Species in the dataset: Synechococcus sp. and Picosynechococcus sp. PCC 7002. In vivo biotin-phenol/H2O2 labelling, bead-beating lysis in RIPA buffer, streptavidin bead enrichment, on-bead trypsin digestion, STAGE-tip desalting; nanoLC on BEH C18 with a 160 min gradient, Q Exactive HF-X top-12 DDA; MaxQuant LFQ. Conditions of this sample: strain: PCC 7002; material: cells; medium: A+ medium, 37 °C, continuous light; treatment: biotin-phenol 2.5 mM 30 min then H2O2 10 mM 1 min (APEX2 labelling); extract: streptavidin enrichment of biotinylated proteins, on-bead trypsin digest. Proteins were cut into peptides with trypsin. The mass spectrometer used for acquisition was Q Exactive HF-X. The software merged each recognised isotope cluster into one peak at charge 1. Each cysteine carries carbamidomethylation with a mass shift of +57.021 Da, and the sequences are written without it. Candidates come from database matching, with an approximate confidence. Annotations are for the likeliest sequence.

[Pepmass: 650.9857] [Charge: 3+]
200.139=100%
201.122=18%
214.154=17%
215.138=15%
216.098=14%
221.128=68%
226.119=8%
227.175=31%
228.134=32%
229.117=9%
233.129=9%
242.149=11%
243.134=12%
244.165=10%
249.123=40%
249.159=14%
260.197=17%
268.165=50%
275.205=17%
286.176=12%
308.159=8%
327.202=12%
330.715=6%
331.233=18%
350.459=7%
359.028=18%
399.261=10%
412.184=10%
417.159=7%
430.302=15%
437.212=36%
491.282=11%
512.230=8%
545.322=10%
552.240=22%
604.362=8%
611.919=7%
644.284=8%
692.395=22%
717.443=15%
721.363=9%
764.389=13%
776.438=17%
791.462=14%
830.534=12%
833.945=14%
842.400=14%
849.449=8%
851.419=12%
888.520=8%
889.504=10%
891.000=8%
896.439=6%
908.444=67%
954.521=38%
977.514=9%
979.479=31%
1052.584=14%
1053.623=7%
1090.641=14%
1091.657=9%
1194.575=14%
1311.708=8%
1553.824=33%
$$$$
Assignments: 200.139 [a2+], 216.098 [int. AGS], 228.134 [b2+], 327.202 [b3+], 417.159 [int. VDDS], 437.212 [y3+], 552.240 [y4+], 644.284 [b6+], 764.389 [y6+], 851.419 [y7+], 908.444 [y8+], 979.479 [y9+], 1194.575 [y11+]
Candidate peptides:
1. NIVDDSISQAGSLVDFDR	0.99
Mods: none; Calculated monoisotopic mass: 1949.9330 Da; Precursor error: +1.1 ppm; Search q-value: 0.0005; Source protein: Alanine--tRNA ligase (alaS, B1XP68); Position in protein: 574-591; Neutral mass: 1949.935 Da; Order not fixed by the main ion series: N1-I2, D4-S6, S8-Q9, L13-V14, F16-R18